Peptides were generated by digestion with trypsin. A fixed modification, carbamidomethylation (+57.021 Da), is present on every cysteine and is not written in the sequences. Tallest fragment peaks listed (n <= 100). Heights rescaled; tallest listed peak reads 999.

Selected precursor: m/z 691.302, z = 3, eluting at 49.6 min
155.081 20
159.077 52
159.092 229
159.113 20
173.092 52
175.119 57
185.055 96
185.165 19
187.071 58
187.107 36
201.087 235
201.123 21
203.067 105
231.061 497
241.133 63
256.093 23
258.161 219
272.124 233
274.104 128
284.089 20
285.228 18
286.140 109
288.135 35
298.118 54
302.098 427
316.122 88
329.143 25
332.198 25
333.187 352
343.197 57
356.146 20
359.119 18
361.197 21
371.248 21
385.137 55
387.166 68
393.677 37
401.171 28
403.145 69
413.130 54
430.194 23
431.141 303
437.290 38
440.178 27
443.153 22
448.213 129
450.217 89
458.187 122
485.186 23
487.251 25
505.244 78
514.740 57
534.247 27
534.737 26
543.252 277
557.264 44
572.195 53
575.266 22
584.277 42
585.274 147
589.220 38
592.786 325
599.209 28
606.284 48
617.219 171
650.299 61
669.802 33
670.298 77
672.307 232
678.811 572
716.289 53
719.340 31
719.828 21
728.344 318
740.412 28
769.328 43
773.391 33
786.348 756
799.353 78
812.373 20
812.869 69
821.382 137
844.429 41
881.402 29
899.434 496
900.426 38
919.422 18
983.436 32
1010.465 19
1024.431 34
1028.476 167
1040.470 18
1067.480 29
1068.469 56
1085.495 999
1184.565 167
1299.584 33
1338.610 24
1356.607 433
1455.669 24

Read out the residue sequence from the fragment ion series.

The neutral mass calculated from the precursor m/z 691.302 and charge 3+ is 2070.884 Da.

y ladder from the C-terminus, baseline water + proton = 19.018:
y1 175.119: +156.101 = R
y3 333.187: +158.068 = a gap consistent with A + S, or G + T
y4 448.213: +115.026 = D
y5 585.274: +137.061 = H
y6 672.307: +87.033 = S
y7 786.348: +114.041 = N
y8 899.434: +113.086 = L/I
y9 1028.476: +129.042 = E
y10 1085.495: +57.019 = G
y11 1184.565: +99.070 = V
y12 1299.584: +115.019 = D
y13 1356.607: +57.023 = G
y14 1455.669: +99.062 = V
From the last y ion up to MH+: 616.22 = a gap of unknown composition

b ladder from the N-terminus, baseline proton = 1.007:
b2 231.061: +230.054 = a mass that would fit D + D
b3 302.098: +71.037 = A
b4 431.141: +129.043 = E
b5 617.219: +186.078 = W
b6 716.289: +99.070 = V

Together the steps give [gap 230.054]AEWVGDVGELNSHD[gap 158.068]R, with each open stretch written as its mass. Leu and Ile weigh the same, so both are written L.

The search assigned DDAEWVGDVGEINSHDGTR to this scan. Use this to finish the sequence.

- DD: calculated 230.054, observed 230.054
- GT: calculated 158.069, observed 158.068
Its calculated mass is 2070.888 Da, and the precursor gives 2070.884.

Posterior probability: 99%
Peak annotations:
159.08: internal-GT
159.09: immonium W
173.09: internal-AE-28
175.12: y1
187.07: internal-DA
201.09: internal-AE
203.07: a2
231.06: b2
272.12: internal-VGD
274.10: a3
284.09: b3-18
286.14: internal-VGE
302.10: b3
329.14: internal-GDVG
333.19: y3
387.17: internal-AEW
393.68: y7^2
403.15: a4
413.13: b4-18
431.14: b4
448.21: y4
450.22: y8^2
514.74: y9^2
534.25: y10-18^2
534.74: y10-17^2
543.25: y10^2
584.28: y11-17^2
585.27: y5
589.22: a5
592.79: y11^2
599.21: b5-18
617.22: b5
650.30: y12^2
669.80: y13-18^2
670.30: y13-17^2
672.31: y6
678.81: y13^2
716.29: b6
719.34: y14-18^2
719.83: y14-17^2
728.34: y14^2
769.33: y7-17
786.35: y7
812.37: y15-18^2
812.87: y15-17^2
821.38: y15^2
899.43: y8
1010.47: y9-18
1028.48: y9
1067.48: y10-18
1068.47: y10-17
1085.50: y10
1184.57: y11
1299.58: y12
1338.61: y13-18
1356.61: y13
1455.67: y14